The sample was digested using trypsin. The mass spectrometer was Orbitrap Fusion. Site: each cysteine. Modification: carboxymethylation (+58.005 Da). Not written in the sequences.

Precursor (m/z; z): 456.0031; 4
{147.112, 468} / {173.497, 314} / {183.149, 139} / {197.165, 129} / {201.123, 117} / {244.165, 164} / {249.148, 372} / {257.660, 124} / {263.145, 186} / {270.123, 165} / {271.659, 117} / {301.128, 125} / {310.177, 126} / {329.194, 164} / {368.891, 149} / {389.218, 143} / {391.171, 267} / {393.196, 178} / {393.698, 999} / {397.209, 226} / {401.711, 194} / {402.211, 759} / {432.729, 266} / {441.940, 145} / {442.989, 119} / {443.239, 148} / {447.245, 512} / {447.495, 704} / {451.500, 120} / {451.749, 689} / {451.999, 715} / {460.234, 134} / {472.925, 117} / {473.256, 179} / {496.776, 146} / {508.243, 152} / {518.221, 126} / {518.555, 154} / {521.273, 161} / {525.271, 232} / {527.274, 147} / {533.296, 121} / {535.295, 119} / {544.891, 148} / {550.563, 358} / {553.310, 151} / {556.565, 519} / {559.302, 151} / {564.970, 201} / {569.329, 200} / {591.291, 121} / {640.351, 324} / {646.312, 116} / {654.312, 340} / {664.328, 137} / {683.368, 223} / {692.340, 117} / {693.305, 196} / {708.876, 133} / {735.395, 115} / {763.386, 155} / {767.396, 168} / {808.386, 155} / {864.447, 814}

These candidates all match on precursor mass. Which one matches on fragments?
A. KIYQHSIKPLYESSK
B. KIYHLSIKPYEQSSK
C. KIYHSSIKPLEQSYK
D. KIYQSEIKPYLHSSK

It is C, KIYHSSIKPLEQSYK. The b and y ions that match come to 5 for A, 7 for B, 16 for C and 5 for D.

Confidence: 99%
Identified fragments:
| m/z | ion |
|---|---|
| 147.112 | y1+ |
| 263.145 | b4-NH3++ |
| 271.659 | b4++ |
| 310.177 | y2+ |
| 397.209 | y3+ |
| 432.729 | y7++ |
| 451.500 | precursor-H2O++++ |
| 451.749 | precursor-NH3++++ |
| 451.999 | precursor-NH3++++ 13C |
| 472.925 | y12+++ |
| 473.256 | y12+++ 13C |
| 496.776 | y8++ |
| 508.243 | y4-NH3+ |
| 525.271 | y4+ |
| 527.274 | y13+++ |
| 553.310 | y9++ |
| 564.970 | y14+++ |
| 640.351 | y11++ |
| 654.312 | y5+ |
| 708.876 | y12++ |
| 767.396 | y6+ |
| 864.447 | y7+ |